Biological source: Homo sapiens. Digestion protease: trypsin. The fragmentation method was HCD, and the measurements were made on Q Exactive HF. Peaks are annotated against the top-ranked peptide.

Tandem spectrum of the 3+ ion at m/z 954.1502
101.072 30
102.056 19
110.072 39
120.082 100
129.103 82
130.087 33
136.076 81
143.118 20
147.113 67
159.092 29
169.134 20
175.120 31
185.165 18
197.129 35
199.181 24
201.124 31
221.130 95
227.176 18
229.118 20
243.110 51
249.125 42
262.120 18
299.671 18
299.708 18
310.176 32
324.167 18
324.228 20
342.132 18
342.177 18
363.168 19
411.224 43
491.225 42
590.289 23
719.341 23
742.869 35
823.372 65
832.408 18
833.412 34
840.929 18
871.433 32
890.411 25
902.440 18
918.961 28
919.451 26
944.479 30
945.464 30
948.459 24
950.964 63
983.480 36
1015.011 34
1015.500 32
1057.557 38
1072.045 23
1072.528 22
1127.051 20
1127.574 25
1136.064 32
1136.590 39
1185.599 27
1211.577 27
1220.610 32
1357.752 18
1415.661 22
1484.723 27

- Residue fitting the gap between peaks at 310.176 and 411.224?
  Observed 101.048, residue mass 101.048, matched to threonine (T).

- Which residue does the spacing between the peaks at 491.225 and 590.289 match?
  Difference 99.064, in line with valine (V) (residue mass 99.068).

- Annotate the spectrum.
  immonium Q 101.07; immonium E 102.06; immonium H 110.07; immonium F 120.08; y(1)-H2O 129.10; y(1)-NH3 130.09; immonium Y 136.08; y(1) 147.11; internal SI 201.12; a(2) 221.13; internal VE 229.12; internal NQ 243.11; b(2) 249.13; internal FN 262.12; y(2) 310.18; internal NQV 342.18; b(3) 363.17; y(3) 411.22; b(4) 491.23; b(5) 590.29; b(6) 719.34; b(7) 832.41; b(15)++ 902.44; y(16)-CH4SO++ 918.96; y(8) 944.48; precursor-NH3+++ 948.46; y(16)++ 950.96; y(17)++ 1015.01; b(9) 1057.56; y(19)-H2O++ 1127.05; y(19)-NH3++ 1127.57; y(19)++ 1136.06; y(20)++ 1185.60; y(10) 1220.61

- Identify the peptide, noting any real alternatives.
  TFNQVEIKPEM[Oxidation]IGHYLGEFSITYK (95%)

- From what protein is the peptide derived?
  Small ribosomal subunit protein uS19 (RPS15, P62841), residues 101 to 124.

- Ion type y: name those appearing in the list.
  y1, y2, y3, y8, y10, y16, y17, y19 and y20.